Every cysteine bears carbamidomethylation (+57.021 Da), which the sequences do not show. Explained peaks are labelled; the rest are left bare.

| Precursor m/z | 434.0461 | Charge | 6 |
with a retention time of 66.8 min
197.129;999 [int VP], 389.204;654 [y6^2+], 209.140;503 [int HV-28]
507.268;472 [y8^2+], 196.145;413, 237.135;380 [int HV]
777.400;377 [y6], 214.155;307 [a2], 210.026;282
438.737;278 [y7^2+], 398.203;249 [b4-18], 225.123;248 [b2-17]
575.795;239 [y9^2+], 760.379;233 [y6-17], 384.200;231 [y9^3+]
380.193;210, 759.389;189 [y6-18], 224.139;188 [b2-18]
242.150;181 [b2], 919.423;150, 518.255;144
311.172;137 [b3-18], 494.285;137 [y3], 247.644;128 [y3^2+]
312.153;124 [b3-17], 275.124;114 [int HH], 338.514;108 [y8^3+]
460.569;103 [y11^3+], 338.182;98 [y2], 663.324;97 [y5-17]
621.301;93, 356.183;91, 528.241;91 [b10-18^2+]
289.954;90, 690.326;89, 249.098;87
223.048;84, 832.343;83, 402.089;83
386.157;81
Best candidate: QLSSDGEREAFTQHHVPADRYR, 90%
Modifications: none
Formula: C110H167N37O37
Theoretical neutral mass: 2598.2324 Da
Precursor error: +0.2 ppm
Explained intensity: 78%
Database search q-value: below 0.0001
Protein: Uncharacterized protein (LtaPh_2719700, A0A640KKQ5)
Species: Leishmania tarentolae
Measured neutral mass: 2598.233 Da
Stretches of unproven order: Q1-L2, S3-F11, T12-Q13, P17-D19, Y21-R22

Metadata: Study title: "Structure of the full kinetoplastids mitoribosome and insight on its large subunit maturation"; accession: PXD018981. Organisms in this study: Leishmania tarentolae and Trypanosoma cruzi cruzi. The sample was digested using trypsin. MS2 spectra: HCD, acquired on Q Exactive.